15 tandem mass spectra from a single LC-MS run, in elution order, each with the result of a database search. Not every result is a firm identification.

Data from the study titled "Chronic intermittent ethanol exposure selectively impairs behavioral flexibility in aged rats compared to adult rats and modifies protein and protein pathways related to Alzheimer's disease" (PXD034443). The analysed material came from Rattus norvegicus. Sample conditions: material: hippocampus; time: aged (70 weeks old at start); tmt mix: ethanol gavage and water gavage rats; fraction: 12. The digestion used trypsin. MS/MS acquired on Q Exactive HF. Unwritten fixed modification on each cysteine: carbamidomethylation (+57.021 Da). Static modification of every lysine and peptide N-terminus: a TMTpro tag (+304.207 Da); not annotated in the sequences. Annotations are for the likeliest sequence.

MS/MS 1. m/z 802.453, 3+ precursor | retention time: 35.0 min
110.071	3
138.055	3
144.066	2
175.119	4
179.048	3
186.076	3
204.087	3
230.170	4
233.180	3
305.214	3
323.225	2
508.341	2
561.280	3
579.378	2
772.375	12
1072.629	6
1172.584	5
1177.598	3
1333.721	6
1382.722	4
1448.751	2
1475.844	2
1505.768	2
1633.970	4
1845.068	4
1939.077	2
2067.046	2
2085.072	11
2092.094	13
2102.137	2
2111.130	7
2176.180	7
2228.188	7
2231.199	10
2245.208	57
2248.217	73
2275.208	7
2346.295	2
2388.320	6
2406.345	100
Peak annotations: y1 +R 175.119, y5 561.280, y7 +PN 772.375, y9 +KE 1333.721, y10 +D 1448.751, y11 +G 1505.768, b4 1072.629, b6 +KE 1633.970, b8 +PN 1845.068, tag ion 305.214
Shortlist: {"YKGDKEPNPASMR": "high"}
Bond coverage: 6 of 12

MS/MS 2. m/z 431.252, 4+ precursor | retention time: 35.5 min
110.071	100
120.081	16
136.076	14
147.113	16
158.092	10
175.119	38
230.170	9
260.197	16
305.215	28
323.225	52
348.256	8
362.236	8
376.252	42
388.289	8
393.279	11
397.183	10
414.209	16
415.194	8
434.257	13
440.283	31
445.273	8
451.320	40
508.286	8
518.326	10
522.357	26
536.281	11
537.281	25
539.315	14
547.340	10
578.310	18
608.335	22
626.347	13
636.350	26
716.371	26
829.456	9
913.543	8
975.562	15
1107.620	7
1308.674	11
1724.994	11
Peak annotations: y1 +K 451.320, b1 +A 376.252, b2 +C 536.281, b9(2+) 636.350, a1 348.256, a2 508.286, imm H 110.071, tag ion 305.215
Shortlist: {"ACVIHGTDLK": "high"}
Bond coverage: 3 of 9

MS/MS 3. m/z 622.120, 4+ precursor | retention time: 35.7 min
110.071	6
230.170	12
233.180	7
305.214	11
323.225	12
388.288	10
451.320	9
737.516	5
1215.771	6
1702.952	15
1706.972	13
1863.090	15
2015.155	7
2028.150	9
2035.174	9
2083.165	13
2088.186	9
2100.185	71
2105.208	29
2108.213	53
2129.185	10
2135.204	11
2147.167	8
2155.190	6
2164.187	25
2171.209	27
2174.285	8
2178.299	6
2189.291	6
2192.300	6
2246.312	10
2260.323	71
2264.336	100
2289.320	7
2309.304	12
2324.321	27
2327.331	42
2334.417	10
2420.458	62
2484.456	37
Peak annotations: y1 +K 451.320, y5 1215.771, b1 +K 737.516, b9 2035.174, tag ion 305.214
Shortlist: {"KQEM[Oxidation]EAFNKK": "high"}
Bond coverage: 3 of 9

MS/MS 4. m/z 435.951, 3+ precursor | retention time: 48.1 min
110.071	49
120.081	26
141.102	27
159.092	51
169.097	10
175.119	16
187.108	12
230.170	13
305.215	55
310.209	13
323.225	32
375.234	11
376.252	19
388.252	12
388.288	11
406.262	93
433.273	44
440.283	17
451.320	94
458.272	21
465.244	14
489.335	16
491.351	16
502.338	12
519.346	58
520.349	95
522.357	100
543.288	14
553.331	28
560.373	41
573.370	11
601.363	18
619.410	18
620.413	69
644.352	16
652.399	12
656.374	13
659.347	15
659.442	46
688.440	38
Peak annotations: y1 +K 451.320, y2 +A 522.357, y3 +P 619.410, y3(2+) 310.209, b1 +T 406.262, b2 +L 519.346, a2 491.351, tag ion 305.215
Shortlist: {"TLPAPAK": "high"}
Bond coverage: 5 of 6

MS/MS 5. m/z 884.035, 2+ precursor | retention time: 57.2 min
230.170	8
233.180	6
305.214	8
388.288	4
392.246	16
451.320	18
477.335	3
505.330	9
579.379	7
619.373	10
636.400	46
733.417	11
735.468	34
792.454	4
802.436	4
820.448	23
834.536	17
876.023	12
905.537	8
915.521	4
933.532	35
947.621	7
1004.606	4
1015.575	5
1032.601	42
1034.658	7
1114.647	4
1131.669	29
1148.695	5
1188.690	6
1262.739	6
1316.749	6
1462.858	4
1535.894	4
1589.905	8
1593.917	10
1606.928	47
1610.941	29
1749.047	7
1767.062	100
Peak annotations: y1 +K 451.320, y2 +Q 579.379, y3 +G 636.400, y4 +V 735.468, y5 +V 834.536, y6 +L 947.621, y7 +S 1034.658, y8 +N 1148.695, y9 +N 1262.739, b1 +S 392.246, b2 +I 505.330, b3 +N 619.373, b4 +N 733.417, b5 +S 820.448, b6 +L 933.532, b7 +V 1032.601, b8 +V 1131.669, b9 +G 1188.690, b10 +Q 1316.749, b5-H2O 802.436, b6-H2O 915.521, b7-NH3 1015.575, b8-NH3 1114.647, a2 477.335, a5 792.454, a6 905.537, a7 1004.606, parent 1767.062, tag ion 305.214
Shortlist: {"SINNSLVVGQK": "very high"}
Bond coverage: 10 of 10

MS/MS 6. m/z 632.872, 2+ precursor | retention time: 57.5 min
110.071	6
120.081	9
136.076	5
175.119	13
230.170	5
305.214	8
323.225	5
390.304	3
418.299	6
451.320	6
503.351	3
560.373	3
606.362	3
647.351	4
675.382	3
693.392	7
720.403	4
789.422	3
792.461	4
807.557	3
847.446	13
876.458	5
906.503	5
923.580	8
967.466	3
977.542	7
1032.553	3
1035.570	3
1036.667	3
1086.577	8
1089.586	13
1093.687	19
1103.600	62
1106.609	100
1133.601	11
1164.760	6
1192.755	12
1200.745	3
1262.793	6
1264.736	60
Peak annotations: y1 +R 175.119, y8 847.446, b1 +I 418.299, b3 +GM 606.362, b4 +S 693.392, b5 +V 792.461, b6 +N 906.503, b7 +A 977.542, b4-H2O 675.382, a1 390.304, parent 1264.736, tag ion 305.214
Shortlist: {"IGMSVNAIR": "high"}
Bond coverage: 7 of 8

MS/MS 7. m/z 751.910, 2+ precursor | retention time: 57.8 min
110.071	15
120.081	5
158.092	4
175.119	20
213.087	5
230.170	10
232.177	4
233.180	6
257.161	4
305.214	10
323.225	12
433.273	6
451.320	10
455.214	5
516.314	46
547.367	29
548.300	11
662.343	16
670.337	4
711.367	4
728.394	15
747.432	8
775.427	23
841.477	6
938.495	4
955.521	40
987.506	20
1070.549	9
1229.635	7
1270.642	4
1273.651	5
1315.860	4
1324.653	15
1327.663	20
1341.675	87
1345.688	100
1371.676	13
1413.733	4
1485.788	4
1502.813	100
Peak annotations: y1 +R 175.119, y4 +IEV 516.314, y6 +PD 728.394, y7 +L 841.477, y8 +N 955.521, y9 +D 1070.549, b1 +Q 433.273, b2 +D 548.300, b3 +N 662.343, b4 +L 775.427, b6 +PD 987.506, b8 +IE 1229.635, y1-NH3 158.092, y2-NH3 257.161, y6-NH3 711.367, y8-NH3 938.495, a4 747.432, parent 1502.813, int. PDIE 455.214, tag ion 305.214
Shortlist: {"QDNLPDIEVR": "very high"}
Bond coverage: 7 of 9

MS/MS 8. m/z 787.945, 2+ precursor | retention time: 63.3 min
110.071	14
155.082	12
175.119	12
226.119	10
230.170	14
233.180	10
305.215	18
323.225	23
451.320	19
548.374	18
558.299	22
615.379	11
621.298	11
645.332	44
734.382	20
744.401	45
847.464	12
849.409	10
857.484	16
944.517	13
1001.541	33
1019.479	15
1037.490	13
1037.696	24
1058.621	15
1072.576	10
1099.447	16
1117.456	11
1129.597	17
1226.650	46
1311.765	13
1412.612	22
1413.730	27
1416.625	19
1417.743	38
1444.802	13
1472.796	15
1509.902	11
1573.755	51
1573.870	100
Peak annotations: y1 +K 451.320, b4 847.464, tag ion 305.215
Shortlist: {"WLQDYNK": "high"}
Bond coverage: 2 of 6

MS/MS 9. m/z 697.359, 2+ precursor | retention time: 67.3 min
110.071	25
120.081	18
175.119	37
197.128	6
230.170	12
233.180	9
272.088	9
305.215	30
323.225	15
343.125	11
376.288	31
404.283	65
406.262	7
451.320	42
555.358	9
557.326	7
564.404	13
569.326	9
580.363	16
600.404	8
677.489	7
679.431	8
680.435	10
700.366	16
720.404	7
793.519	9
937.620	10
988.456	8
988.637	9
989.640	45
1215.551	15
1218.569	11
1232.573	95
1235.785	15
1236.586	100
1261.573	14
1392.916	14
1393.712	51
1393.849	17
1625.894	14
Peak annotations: y1 +R 175.119, y8 988.456, b1 +T 406.262, b2 +Y 569.326, b3 +M 700.366, parent 1393.712, imm F 120.081, tag ion 305.215
Shortlist: {"TYMLFGSDR": "high"}
Bond coverage: 4 of 8

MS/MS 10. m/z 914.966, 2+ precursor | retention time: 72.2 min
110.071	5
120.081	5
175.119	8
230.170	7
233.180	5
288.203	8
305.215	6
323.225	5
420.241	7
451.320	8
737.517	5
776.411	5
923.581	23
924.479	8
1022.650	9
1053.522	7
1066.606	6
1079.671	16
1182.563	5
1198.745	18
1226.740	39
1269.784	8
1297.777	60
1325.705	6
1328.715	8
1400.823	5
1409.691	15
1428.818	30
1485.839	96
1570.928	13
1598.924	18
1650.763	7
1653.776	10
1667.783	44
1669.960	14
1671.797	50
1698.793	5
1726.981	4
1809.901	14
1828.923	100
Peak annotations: y1 +R 175.119, y2 +L 288.203, y8 924.479, y9 +E 1053.522, y10 +E 1182.563, y12 +NL 1409.691, b1 +D 420.241, b4 +NLE 776.411, parent 1828.923, imm F 120.081, tag ion 305.215
Shortlist: {"DNLEESFSVSELR": "high"}
Bond coverage: 6 of 12

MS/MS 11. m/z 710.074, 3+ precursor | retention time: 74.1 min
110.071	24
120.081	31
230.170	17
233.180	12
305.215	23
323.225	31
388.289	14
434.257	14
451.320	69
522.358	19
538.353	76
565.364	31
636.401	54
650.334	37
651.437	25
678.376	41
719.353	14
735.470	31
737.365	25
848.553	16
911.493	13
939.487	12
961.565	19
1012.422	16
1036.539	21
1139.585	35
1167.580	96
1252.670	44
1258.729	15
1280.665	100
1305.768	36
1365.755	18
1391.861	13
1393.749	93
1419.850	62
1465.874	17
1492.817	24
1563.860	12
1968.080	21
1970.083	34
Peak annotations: y1 +K 451.320, y2 +N 565.364, y3 +A 636.401, y4 +V 735.470, y5 +L 848.553, b5 939.487, b6 +P 1036.539, b7 +M 1167.580, b8 +I 1280.665, b9 +L 1393.749, b10 +V 1492.817, b11 +A 1563.860, a5 911.493, a7 1139.585, a8 1252.670, a9 1365.755, imm F 120.081, tag ion 305.215
Shortlist: {"DRESFPMILVANK": "very high"}
Bond coverage: 8 of 12

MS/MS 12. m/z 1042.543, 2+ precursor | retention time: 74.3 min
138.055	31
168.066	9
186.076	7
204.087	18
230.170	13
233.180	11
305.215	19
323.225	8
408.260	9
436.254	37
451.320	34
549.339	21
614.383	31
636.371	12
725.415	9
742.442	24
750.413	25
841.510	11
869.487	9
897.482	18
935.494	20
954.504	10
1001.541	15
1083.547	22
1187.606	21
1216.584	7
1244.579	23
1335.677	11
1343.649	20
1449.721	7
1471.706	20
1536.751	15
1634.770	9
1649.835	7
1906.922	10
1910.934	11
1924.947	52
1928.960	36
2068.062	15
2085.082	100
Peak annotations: y1 +K 451.320, y2 +Y 614.383, y3 +Q 742.442, y4 +V 841.510, y5 +C 1001.541, y7 +GE 1187.606, b1 +M 436.254, b2 +L 549.339, b3 +S 636.371, b4 +N 750.413, b5 +F 897.482, b6 +G 954.504, b7 +E 1083.547, y3-NH3 725.415, a1 408.260, a5 869.487, tag ion 305.215
Shortlist: {"MLSNFGECVQYK": "very high"}
Bond coverage: 11 of 11

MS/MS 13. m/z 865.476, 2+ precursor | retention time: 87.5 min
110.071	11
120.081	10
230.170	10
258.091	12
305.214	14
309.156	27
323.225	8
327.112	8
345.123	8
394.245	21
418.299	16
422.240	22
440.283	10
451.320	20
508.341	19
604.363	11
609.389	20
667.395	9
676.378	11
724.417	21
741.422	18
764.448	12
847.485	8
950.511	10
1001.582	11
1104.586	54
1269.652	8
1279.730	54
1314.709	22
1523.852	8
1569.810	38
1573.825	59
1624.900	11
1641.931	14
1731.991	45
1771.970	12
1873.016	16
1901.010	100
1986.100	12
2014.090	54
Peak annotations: y6 676.378, y11 1269.652, imm F 120.081, tag ion 305.214
Shortlist: {"GVTYSLESFLGPR": "low"}

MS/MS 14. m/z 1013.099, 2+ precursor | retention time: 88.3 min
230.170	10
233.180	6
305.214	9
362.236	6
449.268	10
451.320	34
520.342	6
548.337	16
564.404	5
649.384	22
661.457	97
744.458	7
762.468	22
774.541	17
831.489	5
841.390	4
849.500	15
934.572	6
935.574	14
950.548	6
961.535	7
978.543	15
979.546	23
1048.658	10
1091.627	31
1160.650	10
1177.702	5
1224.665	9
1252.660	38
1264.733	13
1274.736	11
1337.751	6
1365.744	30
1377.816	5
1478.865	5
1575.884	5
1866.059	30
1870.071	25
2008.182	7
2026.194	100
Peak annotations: y1 +K 451.320, y2 +L 564.404, y3 +P 661.457, y4 +L 774.541, y5 +C 934.572, b1 +G 362.236, b2 +S 449.268, b3 +V 548.337, b4 +T 649.384, b5 +L 762.468, b6 +S 849.500, b7 +E 978.543, b8 +I 1091.627, b5-H2O 744.458, b6-H2O 831.489, a3 520.342, a7 950.548, tag ion 305.214
Shortlist: {"GSVTLSEICLPLK": "very high"}
Bond coverage: 12 of 12

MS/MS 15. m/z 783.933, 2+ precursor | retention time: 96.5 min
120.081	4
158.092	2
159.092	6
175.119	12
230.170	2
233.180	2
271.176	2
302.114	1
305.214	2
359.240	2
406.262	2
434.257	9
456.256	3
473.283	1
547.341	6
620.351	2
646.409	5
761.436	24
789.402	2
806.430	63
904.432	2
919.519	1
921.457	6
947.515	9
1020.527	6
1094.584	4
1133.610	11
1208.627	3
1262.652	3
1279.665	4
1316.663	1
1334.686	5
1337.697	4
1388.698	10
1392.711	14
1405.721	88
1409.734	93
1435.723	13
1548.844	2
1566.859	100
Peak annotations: y1 +R 175.119, y3 +AL 359.240, y4 +N 473.283, y5 +F 620.351, y6 +W 806.430, y7 +D 921.457, y8 +V 1020.527, y9 +I 1133.610, b1 +E 434.257, b2 +I 547.341, b3 +V 646.409, b4 +D 761.436, b5 +W 947.515, b6 +F 1094.584, b7 +N 1208.627, b8 +A 1279.665, y1-NH3 158.092, y2-NH3 271.176, y4-NH3 456.256, y6-NH3 789.402, y7-NH3 904.432, a1 406.262, a5 919.519, parent 1566.859, imm F 120.081, imm W 159.092, tag ion 305.214
Shortlist: {"EIVDWFNALR": "very high"}
Bond coverage: 9 of 9